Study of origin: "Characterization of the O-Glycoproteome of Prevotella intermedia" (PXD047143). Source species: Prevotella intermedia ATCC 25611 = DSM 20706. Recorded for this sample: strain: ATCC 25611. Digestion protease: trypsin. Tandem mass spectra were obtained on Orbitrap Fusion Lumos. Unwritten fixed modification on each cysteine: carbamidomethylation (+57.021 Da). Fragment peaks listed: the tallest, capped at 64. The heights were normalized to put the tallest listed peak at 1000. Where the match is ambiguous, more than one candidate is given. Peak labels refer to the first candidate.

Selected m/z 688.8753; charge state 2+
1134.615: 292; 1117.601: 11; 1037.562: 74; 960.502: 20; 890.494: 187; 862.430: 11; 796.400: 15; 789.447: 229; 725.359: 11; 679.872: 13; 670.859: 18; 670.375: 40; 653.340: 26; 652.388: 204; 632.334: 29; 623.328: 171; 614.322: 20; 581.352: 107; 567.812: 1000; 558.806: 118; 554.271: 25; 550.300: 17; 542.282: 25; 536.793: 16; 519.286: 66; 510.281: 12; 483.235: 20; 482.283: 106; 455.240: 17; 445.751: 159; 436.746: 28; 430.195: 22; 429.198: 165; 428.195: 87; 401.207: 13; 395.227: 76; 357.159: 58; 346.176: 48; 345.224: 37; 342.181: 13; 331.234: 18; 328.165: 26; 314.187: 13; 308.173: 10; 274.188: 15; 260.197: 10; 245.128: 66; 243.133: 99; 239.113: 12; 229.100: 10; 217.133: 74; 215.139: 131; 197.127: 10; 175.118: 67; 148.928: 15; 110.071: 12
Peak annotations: 110.071 imm. H | 175.118 y(1) | 215.139 a(2) | 217.133 int. PF-CO | 239.113 int. TH | 243.133 b(2) | 245.128 int. PF | 274.188 y(2) | 308.173 int. HAV | 328.165 int. PFT-H2O | 345.224 y(3) | 346.176 int. PFT | 395.227 y(7)++ | 436.746 y(8)-H2O++ | 445.751 y(8)++ | 482.283 y(4) | 483.235 int. PFTH | 510.281 y(9)-H2O++ | 519.286 y(9)++ | 554.271 int. PFTHA | 558.806 y(10)-H2O++ | 567.812 y(10)++ | 581.352 y(5) | 623.328 y(11)-H2O++ | 632.334 y(11)++ | 652.388 y(6) | 653.340 int. PFTHAV | 679.872 precursor-H2O++ | 725.359 b(6) | 789.447 y(7) | 796.400 b(7) | 890.494 y(8) | 1037.562 y(9) | 1134.615 y(10)
Best hit: IEPFTHAVHAVR
Certainty: 99%
PTMs: none; Monoisotopic mass: 1375.7361 Da; Precursor error: -0.0 ppm; Matched intensity: 85%; Bond coverage: 11 of 11; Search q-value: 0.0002; Precursor neutral mass: 1375.736 Da